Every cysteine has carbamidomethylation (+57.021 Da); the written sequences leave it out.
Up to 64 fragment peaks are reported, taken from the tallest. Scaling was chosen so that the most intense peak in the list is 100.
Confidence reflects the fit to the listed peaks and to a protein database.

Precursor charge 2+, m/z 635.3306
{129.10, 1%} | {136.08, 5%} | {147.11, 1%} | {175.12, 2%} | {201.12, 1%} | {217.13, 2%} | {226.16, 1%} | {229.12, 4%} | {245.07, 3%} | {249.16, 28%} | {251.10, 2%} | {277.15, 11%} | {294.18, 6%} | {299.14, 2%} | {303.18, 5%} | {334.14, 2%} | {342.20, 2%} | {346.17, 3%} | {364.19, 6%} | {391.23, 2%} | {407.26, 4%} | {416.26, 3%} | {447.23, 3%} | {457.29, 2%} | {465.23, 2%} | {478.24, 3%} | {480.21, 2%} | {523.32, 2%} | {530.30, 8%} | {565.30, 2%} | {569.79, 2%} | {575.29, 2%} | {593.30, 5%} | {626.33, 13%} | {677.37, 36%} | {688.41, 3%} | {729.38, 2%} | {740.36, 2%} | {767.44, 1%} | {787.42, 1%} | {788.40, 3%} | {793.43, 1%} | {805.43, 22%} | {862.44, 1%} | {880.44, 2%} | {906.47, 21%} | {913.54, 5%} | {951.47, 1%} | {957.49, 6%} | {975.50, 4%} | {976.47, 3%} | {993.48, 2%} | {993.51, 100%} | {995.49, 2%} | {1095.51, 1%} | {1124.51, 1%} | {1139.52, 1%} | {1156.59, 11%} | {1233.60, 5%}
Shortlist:
* LYSTQFNLQR (0.99)
Molecular formula: C57H88N16O17
Calculated mass: 1268.6513 Da
Backbone bonds with an ion: 9 of 9
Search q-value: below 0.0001
Identified fragments:
{129.10, 1%} = ? | {136.08, 5%} = Y immonium | {147.11, 1%} = ? | {175.12, 2%} = y1 | {201.12, 1%} = ? | {217.13, 2%} = ? | {226.16, 1%} = ? | {229.12, 4%} = ? | {245.07, 3%} = ? | {249.16, 28%} = a2 | {251.10, 2%} = int(YS) | {277.15, 11%} = b2 | {294.18, 6%} = ? | {299.14, 2%} = ? | {303.18, 5%} = y2 | {334.14, 2%} = ? | {342.20, 2%} = ? | {346.17, 3%} = b3-H2O | {364.19, 6%} = b3 | {391.23, 2%} = ? | {407.26, 4%} = ? | {416.26, 3%} = y3 | {447.23, 3%} = b4-H2O | {457.29, 2%} = ? | {465.23, 2%} = b4 | {478.24, 3%} = ? | {480.21, 2%} = int(YSTQ) | {523.32, 2%} = ? | {530.30, 8%} = y4 | {565.30, 2%} = a5 | {569.79, 2%} = y9-H2O^2+ | {575.29, 2%} = b5-H2O | {593.30, 5%} = b5 | {626.33, 13%} = p-H2O^2+ | {677.37, 36%} = y5 | {688.41, 3%} = ? | {729.38, 2%} = ? | {740.36, 2%} = b6 | {767.44, 1%} = ? | {787.42, 1%} = ? | {788.40, 3%} = y6-NH3 | {793.43, 1%} = ? | {805.43, 22%} = y6 | {862.44, 1%} = ? | {880.44, 2%} = ? | {906.47, 21%} = y7 | {913.54, 5%} = ? | {951.47, 1%} = ? | {957.49, 6%} = ? | {975.50, 4%} = y8-H2O | {976.47, 3%} = y8-NH3 | {993.48, 2%} = ? | {993.51, 100%} = y8 | {995.49, 2%} = ? | {1095.51, 1%} = b9 | {1124.51, 1%} = ? | {1139.52, 1%} = y9-NH3 | {1156.59, 11%} = y9 | {1233.60, 5%} = ?

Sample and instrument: The digesting enzyme was trypsin.